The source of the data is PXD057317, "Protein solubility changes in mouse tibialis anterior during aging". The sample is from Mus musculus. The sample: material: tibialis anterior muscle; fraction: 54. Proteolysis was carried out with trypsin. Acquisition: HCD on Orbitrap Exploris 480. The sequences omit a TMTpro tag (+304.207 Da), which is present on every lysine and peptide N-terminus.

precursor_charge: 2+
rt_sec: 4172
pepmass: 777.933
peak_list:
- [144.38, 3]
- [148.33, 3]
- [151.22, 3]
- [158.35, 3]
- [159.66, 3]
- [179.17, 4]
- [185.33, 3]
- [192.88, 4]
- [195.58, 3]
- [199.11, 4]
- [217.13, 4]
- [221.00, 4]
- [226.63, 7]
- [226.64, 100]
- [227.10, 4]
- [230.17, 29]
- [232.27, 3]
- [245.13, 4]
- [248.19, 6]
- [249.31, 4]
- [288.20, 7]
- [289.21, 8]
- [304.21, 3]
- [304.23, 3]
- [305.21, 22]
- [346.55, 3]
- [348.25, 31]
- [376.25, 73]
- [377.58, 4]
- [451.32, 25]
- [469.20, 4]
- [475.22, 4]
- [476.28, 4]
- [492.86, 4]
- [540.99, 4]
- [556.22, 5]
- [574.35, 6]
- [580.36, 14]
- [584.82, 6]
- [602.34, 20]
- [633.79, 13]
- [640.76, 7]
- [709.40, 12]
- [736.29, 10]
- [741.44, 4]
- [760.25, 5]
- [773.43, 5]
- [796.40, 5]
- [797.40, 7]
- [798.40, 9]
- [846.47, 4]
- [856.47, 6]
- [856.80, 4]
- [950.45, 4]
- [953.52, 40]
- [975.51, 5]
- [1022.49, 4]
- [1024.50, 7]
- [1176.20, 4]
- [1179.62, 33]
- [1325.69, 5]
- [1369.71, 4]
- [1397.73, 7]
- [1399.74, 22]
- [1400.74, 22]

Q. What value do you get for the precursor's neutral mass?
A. (m/z − 1.00728) × 2 = 1553.851 Da.

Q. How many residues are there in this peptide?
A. 8 residues in total.

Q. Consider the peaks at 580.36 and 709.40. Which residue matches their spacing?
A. The difference is 129.04, which corresponds to glutamate (E), residue mass 129.04.

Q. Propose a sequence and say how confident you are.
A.
* APEPFEEK (99%)

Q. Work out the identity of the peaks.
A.
451.32  y1
580.36  y2
709.40  y3
856.47  y4
953.52  y5
1179.62  y7
376.25  b1
602.34  b3
846.47  b5
975.51  b6
348.25  a1
574.35  a3
305.21  intact tag

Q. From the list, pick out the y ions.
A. y1, y2, y3, y4, y5 and y7.

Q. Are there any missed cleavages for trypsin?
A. Missed sites: 0.

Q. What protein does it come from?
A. Large ribosomal subunit protein uL2m (Mrpl2, Q9D773), residues 119 to 126.

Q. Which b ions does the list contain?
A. b1, b3, b5 and b6.